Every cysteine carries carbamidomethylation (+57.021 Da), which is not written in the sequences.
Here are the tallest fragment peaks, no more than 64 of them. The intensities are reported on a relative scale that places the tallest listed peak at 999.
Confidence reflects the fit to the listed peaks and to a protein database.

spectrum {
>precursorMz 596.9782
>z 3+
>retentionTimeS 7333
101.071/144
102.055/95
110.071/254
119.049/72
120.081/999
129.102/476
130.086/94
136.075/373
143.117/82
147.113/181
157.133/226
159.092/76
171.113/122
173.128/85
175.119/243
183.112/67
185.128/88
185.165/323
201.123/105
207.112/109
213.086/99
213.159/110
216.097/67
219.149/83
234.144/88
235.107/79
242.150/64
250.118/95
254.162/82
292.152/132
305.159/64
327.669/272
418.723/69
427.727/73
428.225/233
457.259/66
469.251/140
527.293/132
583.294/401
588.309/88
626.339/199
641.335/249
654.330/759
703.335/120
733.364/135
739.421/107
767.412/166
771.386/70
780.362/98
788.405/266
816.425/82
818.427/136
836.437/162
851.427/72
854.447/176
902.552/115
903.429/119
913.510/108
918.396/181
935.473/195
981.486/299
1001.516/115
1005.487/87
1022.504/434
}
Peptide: RPSQNAISFFNVGHSK
Certainty: 0.99
Close rivals: none
Formula: C79H121N25O23 | Calculated monoisotopic mass: 1787.9067 Da | Precursor error: +3.4 ppm | Explained intensity: 67% | Source protein: Oxysterol-binding protein-related protein 11 (OSBPL11, Q9BXB4) | Protein positions: 187-202 | Taxon: Homo sapiens | Order not shown by the fragments: R1-P2, S3-Q4, G13-H14
Labelled peaks: 101.071 -> imm Q; 110.071 -> imm H; 120.081 -> imm F; 129.102 -> y1-H2O; 130.086 -> y1-NH3; 147.113 -> y1; 157.133 -> int. AI-CO; 173.128 -> int. IS-CO; 183.112 -> int. IS-H2O; 185.128 -> int. AI; 201.123 -> int. IS; 207.112 -> int. SF-CO; 216.097 -> int. SQ; 234.144 -> y2; 235.107 -> int. SF; 254.162 -> b2; 292.152 -> b5^2; 327.669 -> b6^2; 418.723 -> b8-H2O^2; 427.727 -> b8^2; 428.225 -> y4; 469.251 -> b4; 527.293 -> y5; 583.294 -> b5; 626.339 -> a6; 641.335 -> y6; 654.330 -> b6; 739.421 -> a7; 767.412 -> b7; 788.405 -> y7; 836.437 -> b8-H2O; 854.447 -> b8; 935.473 -> y8; 1001.516 -> b9; 1022.504 -> y9

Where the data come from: In terms of species, the sample is from Homo sapiens. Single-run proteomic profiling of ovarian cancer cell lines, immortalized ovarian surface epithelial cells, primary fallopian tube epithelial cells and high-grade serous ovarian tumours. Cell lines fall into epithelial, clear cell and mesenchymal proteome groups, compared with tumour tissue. Conditions of this sample: material: cell line; strain: OVCA433. The enzyme used for digestion was trypsin. The spectra were recorded with HCD fragmentation.